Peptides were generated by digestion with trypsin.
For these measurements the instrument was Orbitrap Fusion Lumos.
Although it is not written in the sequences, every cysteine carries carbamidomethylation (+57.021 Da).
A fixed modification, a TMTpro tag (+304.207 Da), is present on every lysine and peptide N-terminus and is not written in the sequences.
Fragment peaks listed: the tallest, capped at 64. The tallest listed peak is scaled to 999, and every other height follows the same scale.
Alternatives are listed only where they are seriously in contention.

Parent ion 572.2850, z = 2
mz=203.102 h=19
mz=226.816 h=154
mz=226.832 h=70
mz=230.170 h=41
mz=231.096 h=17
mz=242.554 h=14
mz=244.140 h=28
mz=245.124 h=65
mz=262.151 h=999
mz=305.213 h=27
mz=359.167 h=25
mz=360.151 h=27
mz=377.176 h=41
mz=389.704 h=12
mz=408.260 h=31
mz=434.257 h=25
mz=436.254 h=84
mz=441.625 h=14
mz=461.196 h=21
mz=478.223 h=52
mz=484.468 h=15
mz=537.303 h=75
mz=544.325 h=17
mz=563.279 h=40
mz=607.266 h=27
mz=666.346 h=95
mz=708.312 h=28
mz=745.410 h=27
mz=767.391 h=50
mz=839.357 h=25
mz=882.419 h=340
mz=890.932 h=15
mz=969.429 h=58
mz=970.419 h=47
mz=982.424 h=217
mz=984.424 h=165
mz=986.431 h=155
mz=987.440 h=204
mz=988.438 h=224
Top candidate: MTETN[+0.9840]SR
Estimated probability: 99%
Formula: C39[13C]7H79N11[15N]2O18S
Calculated monoisotopic mass: 1142.5562 Da
Precursor mass error: -0.7 ppm
Matched intensity: 58%
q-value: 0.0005
From protein: Small ribosomal subunit protein uS17 (rpsQ, Q6MJ23)
Location: 1-7
Taxon: Bdellovibrio bacteriovorus
Order not fixed by the main ion series: S6-R7
Fragment assignments: 203.10 -> internal TE-CO; 231.10 -> internal TE; 244.14 -> y2-H2O+; 245.12 -> y2-NH3+; 262.15 -> y2+; 305.21 -> whole tag; 359.17 -> y3-H2O+; 360.15 -> y3-NH3+; 377.18 -> y3+; 408.26 -> a1+; 436.25 -> b1+; 461.20 -> y4-NH3+; 478.22 -> y4+; 537.30 -> b2+; 563.28 -> parent-H2O++; 607.27 -> y5+; 666.35 -> b3+; 708.31 -> y6+; 767.39 -> b4+; 882.42 -> b5+